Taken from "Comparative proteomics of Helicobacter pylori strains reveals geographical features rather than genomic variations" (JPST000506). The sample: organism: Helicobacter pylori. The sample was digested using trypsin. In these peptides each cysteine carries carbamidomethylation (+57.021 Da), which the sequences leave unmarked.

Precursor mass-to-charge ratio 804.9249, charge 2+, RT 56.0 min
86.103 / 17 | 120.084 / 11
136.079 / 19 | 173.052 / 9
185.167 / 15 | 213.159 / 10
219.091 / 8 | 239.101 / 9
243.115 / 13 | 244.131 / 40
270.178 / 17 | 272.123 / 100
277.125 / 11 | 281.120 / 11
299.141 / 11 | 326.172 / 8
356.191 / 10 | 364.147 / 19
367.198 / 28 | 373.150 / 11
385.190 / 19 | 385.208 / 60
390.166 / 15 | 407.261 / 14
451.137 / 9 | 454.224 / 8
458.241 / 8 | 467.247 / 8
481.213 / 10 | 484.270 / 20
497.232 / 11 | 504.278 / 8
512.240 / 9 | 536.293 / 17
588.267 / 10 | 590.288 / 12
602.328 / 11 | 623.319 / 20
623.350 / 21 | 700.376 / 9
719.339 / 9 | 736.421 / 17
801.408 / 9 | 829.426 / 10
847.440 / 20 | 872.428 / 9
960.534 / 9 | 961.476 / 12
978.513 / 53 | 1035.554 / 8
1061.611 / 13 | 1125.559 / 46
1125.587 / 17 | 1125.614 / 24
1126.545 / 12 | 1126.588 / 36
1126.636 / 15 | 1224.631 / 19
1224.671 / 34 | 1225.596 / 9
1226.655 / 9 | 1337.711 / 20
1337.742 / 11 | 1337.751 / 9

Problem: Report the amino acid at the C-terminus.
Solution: That is lysine (K).

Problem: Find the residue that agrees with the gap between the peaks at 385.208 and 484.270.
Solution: The interval measures 99.062 and matches valine (V), residue mass 99.068.

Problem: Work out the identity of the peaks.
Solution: y3 = 407.261 | y5 = 623.350 | y6 = 736.421 | y8 = 978.513 | y9 = 1125.587 | y10 = 1224.671 | y11 = 1337.742 | b3 = 272.123 | b4 = 385.208 | b5 = 484.270 | y7-NH3 = 847.440 | y8-H2O = 960.534 | b4-H2O = 367.198 | a3 = 244.131 | int(VL) = 213.159 | int(GVL) = 270.178 | int(NQI) = 356.191 | int(SEF) = 364.147 | imm F = 120.084

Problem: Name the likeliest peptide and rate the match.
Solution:
#1 DGVLVFNQISEFLK [almost certain]